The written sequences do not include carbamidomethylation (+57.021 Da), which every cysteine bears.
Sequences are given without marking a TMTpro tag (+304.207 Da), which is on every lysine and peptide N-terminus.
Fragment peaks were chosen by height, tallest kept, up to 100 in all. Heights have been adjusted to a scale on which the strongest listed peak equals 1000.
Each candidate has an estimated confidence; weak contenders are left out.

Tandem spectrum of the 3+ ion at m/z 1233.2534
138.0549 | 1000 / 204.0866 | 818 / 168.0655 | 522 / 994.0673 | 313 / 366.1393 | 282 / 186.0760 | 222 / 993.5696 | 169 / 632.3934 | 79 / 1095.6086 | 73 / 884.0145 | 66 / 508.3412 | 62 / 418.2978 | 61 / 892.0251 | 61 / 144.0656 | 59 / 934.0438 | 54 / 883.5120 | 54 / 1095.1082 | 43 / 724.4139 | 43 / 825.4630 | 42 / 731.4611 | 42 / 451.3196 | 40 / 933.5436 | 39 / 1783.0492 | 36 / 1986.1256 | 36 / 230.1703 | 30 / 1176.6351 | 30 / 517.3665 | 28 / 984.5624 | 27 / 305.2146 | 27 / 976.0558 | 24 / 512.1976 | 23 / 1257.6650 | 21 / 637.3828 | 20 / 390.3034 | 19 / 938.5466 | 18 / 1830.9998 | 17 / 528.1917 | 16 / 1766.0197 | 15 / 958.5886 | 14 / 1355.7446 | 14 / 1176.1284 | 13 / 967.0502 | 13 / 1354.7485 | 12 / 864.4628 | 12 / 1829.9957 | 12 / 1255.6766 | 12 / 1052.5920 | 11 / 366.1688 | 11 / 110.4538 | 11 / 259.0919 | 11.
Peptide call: IVDVNLTSEGK, glycosylated (about 1915 Da of glycan, composition uncertain)
Confidence: 90%
Annotation: 138.0549 -> oxonium HexNAc fragment | 204.0866 -> oxonium HexNAc | 168.0655 -> oxonium HexNAc-2H2O | 994.0673 -> Y1^2 13C | 366.1393 -> oxonium HexHexNAc | 186.0760 -> oxonium HexNAc-H2O | 993.5696 -> Y1^2 | 632.3934 -> b_3 | 1095.6086 -> Y2^2 13C | 508.3412 -> y_2 | 418.2978 -> b_1 | 892.0251 -> Y0^2 | 144.0656 -> oxonium HexNAc fragment | 1095.1082 -> Y2^2 | 724.4139 -> y_4 | 825.4630 -> y_5 | 731.4611 -> b_4 | 451.3196 -> y_1 | 1783.0492 -> Y0 | 1986.1256 -> Y1 | 1176.6351 -> Y3^2 13C | 517.3665 -> b_2 | 305.2146 -> cleaved tag | 512.1976 -> oxonium HexHexNAcFuc | 637.3828 -> y_3 | 390.3034 -> a_1 | 938.5466 -> y_6 | 528.1917 -> oxonium Hex2HexNAc | 958.5886 -> b_6 | 1176.1284 -> Y3^2 | 1052.5920 -> y_7

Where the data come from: Origin (species): Homo sapiens. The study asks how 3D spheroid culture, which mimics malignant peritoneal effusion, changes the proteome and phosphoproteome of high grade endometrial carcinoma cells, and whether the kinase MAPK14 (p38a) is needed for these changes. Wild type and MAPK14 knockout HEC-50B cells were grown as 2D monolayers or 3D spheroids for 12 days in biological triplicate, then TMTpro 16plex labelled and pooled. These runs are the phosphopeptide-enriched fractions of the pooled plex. Sample details: strain: HEC-50B; material: cells; time: 12 days culture; extract: phosphopeptides (Fe-NTA enrichment); mixed conditions: wild type and MAPK14 knockout, 2D monolayer and 3D spheroid; fraction: 1. Protease: trypsin. Mass spectrometer: Orbitrap Exploris 480. Fragmentation method: HCD.